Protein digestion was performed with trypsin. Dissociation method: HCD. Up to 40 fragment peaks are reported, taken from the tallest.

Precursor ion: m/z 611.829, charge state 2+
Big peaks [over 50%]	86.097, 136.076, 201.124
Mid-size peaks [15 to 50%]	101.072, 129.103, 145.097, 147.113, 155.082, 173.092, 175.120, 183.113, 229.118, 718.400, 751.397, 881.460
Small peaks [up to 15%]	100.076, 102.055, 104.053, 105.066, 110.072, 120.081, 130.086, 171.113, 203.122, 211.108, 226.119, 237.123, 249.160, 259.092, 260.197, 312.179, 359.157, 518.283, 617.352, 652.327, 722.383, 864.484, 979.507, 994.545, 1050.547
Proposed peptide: EVLYTVEEIK (0.90)
Modified residues: none
Elemental formula: C56H91N11O19
Bond coverage: 7 of 9
Precursor neutral mass: 1221.643 Da
Order not shown by the fragments: E1-V2
Identified fragments: 147.113: y1; 260.197: y2; 518.283: y4; 617.352: y5; 718.400: y6; 881.460: y7; 994.545: y8; 229.118: b2; 129.103: y1-H2O; 130.086: y1-NH3; 211.108: b2-H2O; 102.055: a1; 201.124: a2; 259.092: int(EE); 86.097: immonium L/I; 136.076: immonium Y